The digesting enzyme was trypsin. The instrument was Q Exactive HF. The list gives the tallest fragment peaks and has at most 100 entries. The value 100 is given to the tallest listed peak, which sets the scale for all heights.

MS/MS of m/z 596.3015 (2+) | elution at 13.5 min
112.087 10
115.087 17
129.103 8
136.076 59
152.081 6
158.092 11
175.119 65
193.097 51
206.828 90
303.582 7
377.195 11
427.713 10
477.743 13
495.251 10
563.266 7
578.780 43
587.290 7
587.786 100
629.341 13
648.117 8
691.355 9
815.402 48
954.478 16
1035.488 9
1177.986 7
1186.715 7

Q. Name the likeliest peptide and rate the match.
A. GYRGEKYYR, probability 99%

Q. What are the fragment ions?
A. 112.087 [imm. R-NH3], 136.076 [imm. Y], 158.092 [y1-NH3], 175.119 [y1], 193.097 [a2], 377.195 [b3], 427.713 [b7^2], 477.743 [y7-NH3^2], 563.266 [b5], 587.290 [p-H2O^2], 587.786 [p-NH3^2], 629.341 [y4], 691.355 [b6], 815.402 [y6], 954.478 [y7-NH3]

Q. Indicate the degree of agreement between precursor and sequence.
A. Computed m/z 596.2989, giving +4.4 ppm error.

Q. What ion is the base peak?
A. At m/z 587.786: p-NH3^2, corresponding to the whole peptide after loss of ammonia.